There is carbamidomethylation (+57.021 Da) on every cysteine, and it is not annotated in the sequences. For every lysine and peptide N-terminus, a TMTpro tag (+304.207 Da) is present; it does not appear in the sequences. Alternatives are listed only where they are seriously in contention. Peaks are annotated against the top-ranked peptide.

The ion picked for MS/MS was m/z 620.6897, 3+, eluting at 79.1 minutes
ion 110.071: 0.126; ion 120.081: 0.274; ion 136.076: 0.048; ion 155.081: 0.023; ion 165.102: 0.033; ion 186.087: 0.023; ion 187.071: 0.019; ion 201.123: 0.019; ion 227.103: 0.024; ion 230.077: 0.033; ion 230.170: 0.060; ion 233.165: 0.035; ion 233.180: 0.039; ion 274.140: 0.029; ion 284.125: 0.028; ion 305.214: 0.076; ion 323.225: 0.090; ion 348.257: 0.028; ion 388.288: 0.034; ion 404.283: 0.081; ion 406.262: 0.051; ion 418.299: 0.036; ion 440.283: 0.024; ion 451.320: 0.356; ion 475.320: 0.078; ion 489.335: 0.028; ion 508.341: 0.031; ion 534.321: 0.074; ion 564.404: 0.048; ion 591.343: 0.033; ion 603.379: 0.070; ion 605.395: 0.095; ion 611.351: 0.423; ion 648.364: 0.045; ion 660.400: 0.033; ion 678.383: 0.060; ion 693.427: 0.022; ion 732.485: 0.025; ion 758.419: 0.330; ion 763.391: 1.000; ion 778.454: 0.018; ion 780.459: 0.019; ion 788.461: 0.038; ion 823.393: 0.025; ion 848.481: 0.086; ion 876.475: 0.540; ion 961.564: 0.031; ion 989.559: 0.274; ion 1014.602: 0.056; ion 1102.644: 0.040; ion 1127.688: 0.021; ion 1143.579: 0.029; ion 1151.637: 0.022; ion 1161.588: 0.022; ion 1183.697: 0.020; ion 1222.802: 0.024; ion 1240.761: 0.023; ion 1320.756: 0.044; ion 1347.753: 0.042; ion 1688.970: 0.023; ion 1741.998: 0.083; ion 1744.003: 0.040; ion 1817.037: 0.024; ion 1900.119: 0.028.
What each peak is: 451.320: y1; 611.351: y2; 758.419: y3; 406.262: b1; 534.321: b2; 591.343: b3; 648.364: b4; 763.391: b5; 876.475: b6; 989.559: b7; 1102.644: b8; 848.481: a6; 961.564: a7; 186.087: internal-QG; 230.077: internal-GGD; 120.081: imm(F); 305.214: intact tag
Hits: {"TQGGDILLFCK": "99%"}
PTMs: only the fixed ones
Formula: C71[13C]14H140N16[15N]4O23S
Theoretical neutral mass: 1859.0472 Da
Mass error: +0.0 ppm
Backbone bonds with an ion: 10 of 10
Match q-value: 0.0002
From protein: Phospholipid-transporting ATPase (Atp11c, D3ZFC5)
Species: Rattus norvegicus
Neutral mass: 1859.047 Da
Residues the ladder does not order: none

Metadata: The sample was taken from Rattus norvegicus. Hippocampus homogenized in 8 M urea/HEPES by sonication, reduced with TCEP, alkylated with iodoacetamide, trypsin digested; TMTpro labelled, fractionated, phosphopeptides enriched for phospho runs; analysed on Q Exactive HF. The sample: material: hippocampus; time: aged (70 weeks old at start); tmt mix: ethanol gavage and water gavage rats; fraction: 10. Protease: trypsin. What were the spectra measured on? Q Exactive HF.